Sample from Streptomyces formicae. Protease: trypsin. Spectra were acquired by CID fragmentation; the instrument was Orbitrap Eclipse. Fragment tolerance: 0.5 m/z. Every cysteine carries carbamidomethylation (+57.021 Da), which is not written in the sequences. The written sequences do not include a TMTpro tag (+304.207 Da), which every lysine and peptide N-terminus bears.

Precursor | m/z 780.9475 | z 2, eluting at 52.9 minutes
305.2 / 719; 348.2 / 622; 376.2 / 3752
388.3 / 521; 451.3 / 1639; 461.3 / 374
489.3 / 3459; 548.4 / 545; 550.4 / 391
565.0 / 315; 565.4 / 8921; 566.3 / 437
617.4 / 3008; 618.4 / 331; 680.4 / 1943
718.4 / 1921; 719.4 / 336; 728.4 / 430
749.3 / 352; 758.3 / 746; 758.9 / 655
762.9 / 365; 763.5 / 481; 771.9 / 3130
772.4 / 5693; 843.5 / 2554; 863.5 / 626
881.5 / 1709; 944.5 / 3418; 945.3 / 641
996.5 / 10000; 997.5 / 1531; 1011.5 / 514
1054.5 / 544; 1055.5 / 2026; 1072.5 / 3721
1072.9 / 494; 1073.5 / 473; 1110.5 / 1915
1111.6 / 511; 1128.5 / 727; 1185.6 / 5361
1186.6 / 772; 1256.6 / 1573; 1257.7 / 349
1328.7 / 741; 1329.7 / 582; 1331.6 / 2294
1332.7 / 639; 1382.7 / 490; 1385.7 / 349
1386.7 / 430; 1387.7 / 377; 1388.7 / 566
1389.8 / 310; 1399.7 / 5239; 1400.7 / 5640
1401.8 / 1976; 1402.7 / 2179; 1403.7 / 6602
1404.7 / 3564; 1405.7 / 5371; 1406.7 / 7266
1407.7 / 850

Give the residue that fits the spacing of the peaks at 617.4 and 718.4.
The residue matching the gap of 101.0 is threonine (T), residue mass 101.0.

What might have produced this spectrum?
1. AIQTYDNK, probability 95%

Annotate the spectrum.
348.2 is a1, 376.2 is b1, 451.3 is y1, 461.3 is a2, 489.3 is b2, 548.4 is y2-NH3, 565.4 is y2, 566.3 is y2 M+1, 617.4 is b3, 618.4 is b3 M+1, 680.4 is y3, 718.4 is b4, 719.4 is b4 M+1, 772.4 is p-H2O++, 843.5 is y4, 863.5 is b5-H2O, 881.5 is b5, 944.5 is y5, 945.3 is y5 M+1, 996.5 is b6, 997.5 is b6 M+1, 1054.5 is y6-H2O, 1055.5 is y6-NH3, 1072.5 is y6, 1110.5 is b7, 1111.6 is b7 M+1, 1185.6 is y7, 1186.6 is y7 M+1